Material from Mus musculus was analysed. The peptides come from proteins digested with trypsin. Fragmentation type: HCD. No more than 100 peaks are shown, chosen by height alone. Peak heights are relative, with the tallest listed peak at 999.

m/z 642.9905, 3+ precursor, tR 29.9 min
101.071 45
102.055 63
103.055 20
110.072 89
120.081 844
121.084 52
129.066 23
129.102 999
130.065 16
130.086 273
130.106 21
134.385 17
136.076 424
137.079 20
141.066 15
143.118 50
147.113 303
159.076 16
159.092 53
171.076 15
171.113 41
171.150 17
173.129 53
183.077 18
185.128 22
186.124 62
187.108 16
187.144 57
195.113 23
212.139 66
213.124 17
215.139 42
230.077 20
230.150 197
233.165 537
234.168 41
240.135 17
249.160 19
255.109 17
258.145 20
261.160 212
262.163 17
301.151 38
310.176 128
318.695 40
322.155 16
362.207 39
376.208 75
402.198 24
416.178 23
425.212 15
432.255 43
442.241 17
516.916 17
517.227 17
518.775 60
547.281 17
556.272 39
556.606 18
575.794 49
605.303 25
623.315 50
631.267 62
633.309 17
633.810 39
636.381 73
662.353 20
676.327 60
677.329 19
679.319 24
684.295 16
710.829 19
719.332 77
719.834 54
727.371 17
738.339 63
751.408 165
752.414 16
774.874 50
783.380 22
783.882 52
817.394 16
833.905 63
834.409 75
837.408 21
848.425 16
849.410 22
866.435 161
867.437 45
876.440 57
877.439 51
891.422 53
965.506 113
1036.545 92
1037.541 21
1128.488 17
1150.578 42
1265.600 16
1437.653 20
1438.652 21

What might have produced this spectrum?
- FLTKGDN(deam)NAVDDRGLYK 0.95

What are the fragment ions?
Imm-F = 120.08, Imm-F+i = 121.08, y(1)-H2O = 129.10, y(1)-NH3 = 130.09, y(1)-H2O+i = 130.11, Imm-Y = 136.08, Imm-Y+i = 137.08, AV-CO internal = 143.12, y(1) = 147.11, AV internal = 171.11, KG internal = 186.12, LT-CO internal = 187.14, TK-H2O internal = 212.14, LT internal = 215.14, N(deam)N internal = 230.08, TK internal = 230.15, a(2) = 233.17, a(2)+i = 234.17, b(2) = 261.16, b(2)+i = 262.16, KGD internal = 301.15, y(2) = 310.18, y(5)²⁺ = 318.70, b(3) = 362.21, y(6)²⁺ = 376.21, TKGD internal = 402.20, KGDN(deam) internal = 416.18, y(7)-NH3²⁺ = 425.21, DRGL internal = 442.24, y(9)²⁺ = 518.78, y(15)³⁺ = 556.27, y(15)³⁺+i = 556.61, y(10)²⁺ = 575.79, y(11)²⁺ = 633.31, y(5) = 636.38, b(6) = 662.35, y(13)²⁺ = 719.33, y(13)²⁺+i = 719.83, y(6) = 751.41, y(6)+i = 752.41, y(14)-NH3²⁺ = 774.87, y(14)²⁺ = 783.38, y(15)²⁺ = 833.91, y(15)²⁺+i = 834.41, y(7)-H2O = 848.43, y(7)-NH3 = 849.41, y(7) = 866.44, y(7)+i = 867.44, b(8) = 891.42, y(8) = 965.51, y(9) = 1036.55, y(9)+i = 1037.54, y(10) = 1150.58, y(11) = 1265.60, y(13) = 1437.65, y(13)+i = 1438.65